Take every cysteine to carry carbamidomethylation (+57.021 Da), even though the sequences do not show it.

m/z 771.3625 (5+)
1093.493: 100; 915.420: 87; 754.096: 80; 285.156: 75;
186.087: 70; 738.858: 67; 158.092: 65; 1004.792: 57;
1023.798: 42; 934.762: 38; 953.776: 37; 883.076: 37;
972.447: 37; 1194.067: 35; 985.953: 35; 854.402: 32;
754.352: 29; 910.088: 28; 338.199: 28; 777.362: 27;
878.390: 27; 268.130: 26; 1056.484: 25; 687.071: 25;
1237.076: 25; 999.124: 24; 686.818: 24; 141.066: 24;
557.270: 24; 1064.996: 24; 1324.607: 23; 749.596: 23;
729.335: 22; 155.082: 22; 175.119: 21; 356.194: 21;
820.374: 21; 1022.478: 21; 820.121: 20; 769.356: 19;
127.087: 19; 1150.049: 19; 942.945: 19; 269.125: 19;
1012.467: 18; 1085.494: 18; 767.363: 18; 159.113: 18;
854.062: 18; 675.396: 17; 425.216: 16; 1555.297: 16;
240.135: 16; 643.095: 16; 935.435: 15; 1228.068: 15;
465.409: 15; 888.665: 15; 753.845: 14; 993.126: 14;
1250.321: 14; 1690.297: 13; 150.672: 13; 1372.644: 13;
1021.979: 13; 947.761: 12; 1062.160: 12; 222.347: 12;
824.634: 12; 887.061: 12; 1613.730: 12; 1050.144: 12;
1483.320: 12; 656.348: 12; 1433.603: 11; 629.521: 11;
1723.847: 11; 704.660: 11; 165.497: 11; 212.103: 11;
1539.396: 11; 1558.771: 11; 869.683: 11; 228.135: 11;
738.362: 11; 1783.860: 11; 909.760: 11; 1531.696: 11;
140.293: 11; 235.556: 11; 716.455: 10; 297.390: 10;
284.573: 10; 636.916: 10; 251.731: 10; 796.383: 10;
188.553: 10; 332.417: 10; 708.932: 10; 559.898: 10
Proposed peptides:
- NAVASVQNGPGGGPSSSSIGSASKSDESSTEETDKSRER | 90%
Mods: none | Theoretical neutral mass: 3851.7642 Da | Mass error: +3.1 ppm | Taxon: Homo sapiens | Observed mass: 3851.776 Da | Order taken from the database: N1-A2, S5-N8, S21-A22, S23-K24, S25-D26, E27-D34, K35-E38
Assigned peaks: {"1093.493": "y20^2", "915.420": "y26^3", "285.156": "b3", "186.087": "b2", "158.092": "a2", "1004.792": "y30^3", "1023.798": "y31^3", "883.076": "y25^3", "972.447": "y29^3", "985.953": "y17^2", "854.402": "y24^3 M+1", "338.199": "y5^2", "777.362": "y13^2", "878.390": "y15^2", "268.130": "b3-NH3", "1056.484": "y19-NH3^2", "1237.076": "y23^2", "1064.996": "y19^2", "729.335": "y20^3", "155.082": "internal GP", "175.119": "y1", "356.194": "b4", "127.087": "internal GP-CO", "1150.049": "y21^2", "269.125": "internal NGP", "1012.467": "y18-H2O^2", "767.363": "b8-NH3", "854.062": "y24^3", "675.396": "y5", "425.216": "b5-H2O", "1228.068": "y23-H2O^2", "1372.644": "y26^2", "212.103": "internal GPG", "228.135": "internal VQ"}

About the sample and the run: The sample material stems from Homo sapiens. Protein cleavage by trypsin. Which fragmentation method? HCD.